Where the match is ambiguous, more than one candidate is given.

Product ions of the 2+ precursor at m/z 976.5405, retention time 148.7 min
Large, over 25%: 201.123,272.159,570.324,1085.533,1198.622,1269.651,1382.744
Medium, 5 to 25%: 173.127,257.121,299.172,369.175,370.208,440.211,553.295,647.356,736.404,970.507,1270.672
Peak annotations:
173.127 a2
201.123 b2
257.121 internal AAN
272.159 b3
299.172 internal ANL
370.208 internal LAAN
440.211 b5-NH3
553.295 b6-NH3
570.324 b6
647.356 y6
970.507 y9
1085.533 y10
1198.622 y11
1269.651 y12
1382.744 y13
Possible identities:
1) SLAANLIAIDSHVLC[Carbamidomethyl]GAVK [90%]
Elemental formula: C85H146N24O26S
Calculated monoisotopic mass: 1951.0561 Da
Intensity explained: 92%
Backbone bonds with an ion: 8 of 18
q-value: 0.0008
Neutral mass: 1951.066 Da
Specificity: one end was not made by the enzyme

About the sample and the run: The peptides result from digestion with trypsin. Instrument used: Q Exactive Plus.